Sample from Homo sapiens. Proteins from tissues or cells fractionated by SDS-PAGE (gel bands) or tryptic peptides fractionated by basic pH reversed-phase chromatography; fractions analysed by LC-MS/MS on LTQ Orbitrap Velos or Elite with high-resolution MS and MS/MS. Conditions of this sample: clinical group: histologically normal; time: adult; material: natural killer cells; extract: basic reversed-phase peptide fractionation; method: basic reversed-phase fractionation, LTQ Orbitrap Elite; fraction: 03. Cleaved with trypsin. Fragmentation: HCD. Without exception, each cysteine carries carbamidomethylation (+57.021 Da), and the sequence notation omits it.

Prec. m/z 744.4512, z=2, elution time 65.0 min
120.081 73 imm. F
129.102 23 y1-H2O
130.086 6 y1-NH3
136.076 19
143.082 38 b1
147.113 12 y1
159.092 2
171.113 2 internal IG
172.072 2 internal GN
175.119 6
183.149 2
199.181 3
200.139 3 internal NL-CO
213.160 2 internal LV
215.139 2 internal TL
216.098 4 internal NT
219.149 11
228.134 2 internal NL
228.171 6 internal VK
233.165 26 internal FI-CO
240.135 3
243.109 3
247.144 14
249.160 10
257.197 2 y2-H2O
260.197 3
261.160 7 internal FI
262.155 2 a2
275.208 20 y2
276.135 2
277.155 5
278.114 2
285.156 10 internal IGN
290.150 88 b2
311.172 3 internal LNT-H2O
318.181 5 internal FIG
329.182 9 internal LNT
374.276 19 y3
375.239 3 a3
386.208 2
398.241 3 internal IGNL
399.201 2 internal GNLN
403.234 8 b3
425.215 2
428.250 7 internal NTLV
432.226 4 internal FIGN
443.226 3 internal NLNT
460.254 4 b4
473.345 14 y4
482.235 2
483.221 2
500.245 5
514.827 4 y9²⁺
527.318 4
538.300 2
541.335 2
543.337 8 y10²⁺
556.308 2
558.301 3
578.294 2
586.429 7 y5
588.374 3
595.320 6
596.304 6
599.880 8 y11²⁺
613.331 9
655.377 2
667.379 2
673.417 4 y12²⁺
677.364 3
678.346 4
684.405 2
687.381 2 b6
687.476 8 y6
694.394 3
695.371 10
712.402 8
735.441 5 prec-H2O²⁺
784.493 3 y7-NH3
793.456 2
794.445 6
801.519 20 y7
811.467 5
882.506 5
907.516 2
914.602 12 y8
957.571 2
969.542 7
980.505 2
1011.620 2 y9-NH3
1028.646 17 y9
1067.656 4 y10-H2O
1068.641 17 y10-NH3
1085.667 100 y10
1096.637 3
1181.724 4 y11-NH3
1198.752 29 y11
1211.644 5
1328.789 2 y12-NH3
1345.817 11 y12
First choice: (carb)-VFIGNLNTLVVKK
Chance of being right: 0.99
PTMs: carbamylation on the N-terminus
Elemental formula: C69H118N18O18
Precursor mass error: +0.5 ppm
Intensity explained: 76%
Observed mass: 1486.888 Da
Order taken from the database: none